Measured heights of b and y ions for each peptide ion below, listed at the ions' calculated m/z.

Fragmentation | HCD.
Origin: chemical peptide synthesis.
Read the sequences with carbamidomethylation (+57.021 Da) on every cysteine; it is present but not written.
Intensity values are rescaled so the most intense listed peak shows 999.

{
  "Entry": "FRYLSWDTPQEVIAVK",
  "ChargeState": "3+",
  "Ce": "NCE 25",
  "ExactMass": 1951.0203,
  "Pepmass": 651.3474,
  "mass": [147.113,246.181,304.177,317.218,427.221,430.302,442.266,484.735,492.790,529.371,535.259,580.324,583.785,647.814,658.413,667.356,712.336,761.870,786.472,853.436,883.525,903.465,968.462,984.572,1069.510,1099.599],
  "i": [75,32,19,59,19,48,999,86,171,58,268,95,6,11,108,139,25,31,108,113,621,9,260,80,348,43],
  "assignment": ["y1+","y2+","b2+","y3+","b6++","y4+","y8++","b7++","y9++","y5+","b8++","b4+","b9++","b10++","y6+","b5+","b11++","b12++","y7+","b6+","y8+","b15++","b7+","y9+","b8+","y10+"]
}

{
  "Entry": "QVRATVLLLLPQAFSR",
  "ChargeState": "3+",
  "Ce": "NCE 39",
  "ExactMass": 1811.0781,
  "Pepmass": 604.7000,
  "mass": [175.119,353.188,409.219,480.257,556.320,608.315,655.389,705.368,768.473,818.452,881.557,931.536,994.641,1107.725],
  "i": [192,116,43,123,30,141,194,999,463,122,475,78,206,45],
  "assignment": ["y1+","y6++","y3+","y4+","b5+","y5+","b6+","y6+","b7+","y7+","b8+","y8+","b9+","b10+"]
}

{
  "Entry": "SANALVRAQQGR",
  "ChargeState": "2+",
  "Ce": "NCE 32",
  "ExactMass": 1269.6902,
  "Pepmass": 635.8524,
  "mass": [159.076,175.119,232.140,273.119,344.156,360.199,407.736,457.241,488.258,499.796,556.309,556.818,559.295,712.410,783.447,911.506,1039.564,1096.586],
  "i": [291,578,228,525,999,209,77,345,214,258,77,186,725,298,102,702,226,699],
  "assignment": ["b2+","y1+","y2+","b3+","b4+","y3+","y7++","b5+","y4+","y9++","b6+","y10++","y5+","b7+","b8+","b9+","b10+","b11+"]
}

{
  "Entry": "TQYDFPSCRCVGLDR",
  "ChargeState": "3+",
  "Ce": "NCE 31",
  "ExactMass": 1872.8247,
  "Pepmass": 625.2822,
  "mass": [175.119,202.119,230.114,290.146,393.177,438.229,460.251,508.204,518.245,559.320,561.761,610.287,655.272,683.821,719.350,741.335,822.867,886.896,1471.609],
  "i": [114,27,315,3,17,7,19,14,12,8,37,402,2,843,14,310,999,23,14],
  "assignment": ["y1+","y3++","b2+","y2+","b3+","y7++","y4+","b4+","y8++","y5+","y9++","y10++","b5+","y11++","y6+","y12++","y13++","y14++","b12+"]
}

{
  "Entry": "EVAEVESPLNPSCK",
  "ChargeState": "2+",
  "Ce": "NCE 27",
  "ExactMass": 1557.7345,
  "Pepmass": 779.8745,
  "mass": [147.113,229.118,300.155,307.143,394.175,408.208,429.198,451.724,491.228,528.266,565.779,605.271,657.309,665.819,718.355,744.341,815.408,902.440,954.478,1031.483,1068.521,1130.551,1259.594,1330.631,1412.636],
  "i": [46,340,364,84,47,29,440,35,939,135,27,206,116,24,39,68,790,737,27,999,32,531,232,279,10],
  "assignment": ["y1+","b2+","b3+","y2+","y3+","y7++","b4+","y8++","y4+","b5+","y10++","y5+","b6+","y12++","y6+","b7+","y7+","y8+","b9+","y9+","b10+","y10+","y11+","y12+","b13+"]
}

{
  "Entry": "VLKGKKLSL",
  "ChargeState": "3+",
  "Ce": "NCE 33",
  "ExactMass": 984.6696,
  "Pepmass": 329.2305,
  "mass": [132.102,219.134,323.218,387.266,443.808,460.313,588.408,645.429,773.524],
  "i": [403,379,45,894,269,309,112,999,488],
  "assignment": ["y1+","y2+","y6++","y7++","y8++","y4+","y5+","y6+","y7+"]
}

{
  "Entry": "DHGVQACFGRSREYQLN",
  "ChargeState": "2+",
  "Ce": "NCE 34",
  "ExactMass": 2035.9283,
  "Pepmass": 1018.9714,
  "mass": [133.061,246.145,253.093,310.115,374.203,409.183,537.242,608.270,608.279,686.320,750.842,750.854,768.309,814.884,822.410,832.373,864.418,892.928,896.403,909.442,952.945,961.458],
  "i": [17,15,357,272,10,157,78,58,58,33,62,62,22,17,16,36,14,46,84,44,823,999],
  "assignment": ["y1+","y2+","b2+","b3+","y3+","b4+","b5+","b11++","b6+","b12++","b13++","y12++","b7+","y13++","y6+","b14++","y14++","y15++","b15++","y7+","b16++","y16++"]
}

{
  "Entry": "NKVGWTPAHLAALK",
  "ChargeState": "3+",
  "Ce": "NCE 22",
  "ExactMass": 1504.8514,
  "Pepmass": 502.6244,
  "mass": [147.113,243.145,260.197,326.711,331.234,342.214,343.685,392.211,399.235,402.271,410.756,427.730,461.279,496.259,515.355,552.801,554.319,582.830,585.314,588.320,623.838,632.364,652.414,680.380,686.362,696.411,723.451,820.504,854.452,921.552],
  "i": [84,254,13,87,10,260,42,14,26,50,420,19,109,115,83,36,64,670,54,30,123,999,95,123,130,11,37,289,36,39],
  "assignment": ["y1+","b2+","y2+","y6++","y3+","b3+","b6++","b7++","b4+","y4+","y8++","b8++","y9++","b9++","y5+","b10++","y10++","y11++","b5+","b11++","b12++","y12++","y6+","b13++","b6+","y13++","y7+","y8+","b8+","y9+"]
}

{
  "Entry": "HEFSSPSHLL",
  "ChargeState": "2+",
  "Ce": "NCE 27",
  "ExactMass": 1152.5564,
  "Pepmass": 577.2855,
  "mass": [132.102,245.186,267.109,382.245,414.177,455.196,501.209,511.738,566.330,588.241,653.362,740.394,772.326,887.462,909.385,1016.505],
  "i": [18,75,397,72,52,999,26,634,91,64,39,80,278,370,111,188],
  "assignment": ["y1+","y2+","b2+","y3+","b3+","b8++","b4+","b9++","y5+","b5+","y6+","y7+","b7+","y8+","b8+","y9+"]
}

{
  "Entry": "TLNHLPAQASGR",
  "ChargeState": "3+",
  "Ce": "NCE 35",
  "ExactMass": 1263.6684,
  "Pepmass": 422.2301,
  "mass": [175.119,195.608,215.139,232.140,290.166,319.172,338.692,343.683,374.211,390.210,438.240,466.241,518.268,579.325,589.305,686.358,747.415,799.442],
  "i": [420,21,77,125,64,468,57,36,32,999,151,329,411,457,177,476,122,72],
  "assignment": ["y1+","y4++","b2+","y2+","b5++","y3+","b6++","y7++","b7++","y4+","b8++","b4+","y5+","b5+","y6+","y7+","b7+","y8+"]
}

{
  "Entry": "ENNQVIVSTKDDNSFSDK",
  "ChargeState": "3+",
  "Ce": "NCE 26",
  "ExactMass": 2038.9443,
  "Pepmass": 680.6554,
  "mass": [147.113,244.093,262.140,349.172,358.136,486.194,496.240,528.236,578.759,583.272,585.263,622.276,671.810,697.315,698.347,728.352,729.347,777.886,812.342,841.915,898.937,927.369,947.427,955.958,1055.464,1156.512,1243.544,1342.612,1455.696],
  "i": [35,75,20,27,30,22,13,55,56,20,25,530,635,42,12,999,220,579,29,117,267,89,9,44,26,19,62,19,7],
  "assignment": ["y1+","b2+","y2+","y3+","b3+","b4+","y4+","y9++","y10++","y5+","b5+","y11++","y12++","y6+","b6+","y13++","b13++","y14++","y7+","y15++","y16++","y8+","b17++","y17++","y9+","y10+","y11+","y12+","y13+"]
}

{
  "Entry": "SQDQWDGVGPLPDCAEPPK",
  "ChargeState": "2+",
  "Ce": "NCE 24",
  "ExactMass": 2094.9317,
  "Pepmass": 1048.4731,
  "mass": [147.113,216.098,244.166,331.125,341.218,459.183,470.261,541.298,645.263,760.290,817.311,819.385,883.414,913.408,916.380,973.401,1026.492,1123.545,1180.567,1183.538,1279.635,1336.657,1395.618,1451.683,1637.763,1755.728,1880.848],
  "i": [8,68,40,50,528,109,21,22,114,82,49,25,20,321,330,87,36,245,999,89,61,144,19,158,64,91,16],
  "assignment": ["y1+","b2+","y2+","b3+","y3+","b4+","y4+","y5+","b5+","b6+","b7+","y15++","y16++","y8+","b8+","b9+","y9+","y10+","y11+","b11+","y12+","y13+","b13+","y14+","y15+","b16+","y17+"]
}